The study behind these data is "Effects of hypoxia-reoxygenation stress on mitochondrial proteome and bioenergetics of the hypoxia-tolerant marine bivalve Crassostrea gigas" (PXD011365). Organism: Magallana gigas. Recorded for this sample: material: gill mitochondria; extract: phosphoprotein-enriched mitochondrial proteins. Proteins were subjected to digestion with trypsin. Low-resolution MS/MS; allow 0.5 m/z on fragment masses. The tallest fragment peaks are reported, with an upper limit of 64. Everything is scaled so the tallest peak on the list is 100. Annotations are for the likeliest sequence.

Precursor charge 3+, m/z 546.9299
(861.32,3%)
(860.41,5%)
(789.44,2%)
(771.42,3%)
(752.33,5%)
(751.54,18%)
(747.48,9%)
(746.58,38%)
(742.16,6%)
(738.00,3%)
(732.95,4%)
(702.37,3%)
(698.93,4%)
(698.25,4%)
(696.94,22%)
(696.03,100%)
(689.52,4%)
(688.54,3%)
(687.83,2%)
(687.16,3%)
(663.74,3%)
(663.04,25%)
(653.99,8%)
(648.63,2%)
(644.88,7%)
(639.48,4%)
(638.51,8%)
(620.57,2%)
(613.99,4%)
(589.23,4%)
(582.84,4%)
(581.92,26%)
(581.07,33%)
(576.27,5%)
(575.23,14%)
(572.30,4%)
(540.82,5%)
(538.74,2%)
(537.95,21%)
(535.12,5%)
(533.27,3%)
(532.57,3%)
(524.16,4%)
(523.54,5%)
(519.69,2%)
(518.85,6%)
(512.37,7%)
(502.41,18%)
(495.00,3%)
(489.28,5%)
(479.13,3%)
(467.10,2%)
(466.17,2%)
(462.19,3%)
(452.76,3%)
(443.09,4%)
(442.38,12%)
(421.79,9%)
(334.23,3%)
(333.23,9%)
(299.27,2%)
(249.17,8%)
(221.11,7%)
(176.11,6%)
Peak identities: 221.11 a2 | 249.17 b2 | 333.23 y2 | 462.19 y3 | 479.13 b4 | 575.23 y4 | 581.07 y9++ | 638.51 y10++ | 653.99 b11++ | 688.54 y5 | 696.03 y11++ | 746.58 y12++
Suggested sequence: FTDDDRNSILEWK
ID confidence: confident
Modified residues: none; Formula: C72H107N19O25; Theoretical neutral mass: 1637.7686 Da; Precursor error: -0.4 ppm; Observed mass: 1637.768 Da